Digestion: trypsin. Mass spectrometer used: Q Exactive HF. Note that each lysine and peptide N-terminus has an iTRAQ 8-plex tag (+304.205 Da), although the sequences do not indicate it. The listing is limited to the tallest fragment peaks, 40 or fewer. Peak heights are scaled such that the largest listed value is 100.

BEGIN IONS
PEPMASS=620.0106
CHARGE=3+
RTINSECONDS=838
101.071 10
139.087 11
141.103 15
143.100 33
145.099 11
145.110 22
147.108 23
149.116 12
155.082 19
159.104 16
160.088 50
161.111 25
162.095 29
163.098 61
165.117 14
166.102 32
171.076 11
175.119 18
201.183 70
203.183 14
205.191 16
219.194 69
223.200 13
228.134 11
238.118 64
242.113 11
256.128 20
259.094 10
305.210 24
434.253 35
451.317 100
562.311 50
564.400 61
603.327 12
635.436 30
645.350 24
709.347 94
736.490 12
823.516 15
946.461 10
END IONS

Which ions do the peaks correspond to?
immonium Q = 101.07 | internal-PGT-H2O = 238.12 | internal-PGT = 256.13 | cleaved tag = 305.21 | b1 = 434.25 | y1 = 451.32 | b2 = 562.31 | y2 = 564.40 | y3 = 635.44 | b3-CH4SO = 645.35 | b3 = 709.35 | y4 = 736.49 | y5 = 823.52 | b6-H2O = 946.46

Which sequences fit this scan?
EQM[Oxidation]PGTASTAIK, probability 0.99

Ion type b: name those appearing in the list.
b1, b2 and b3.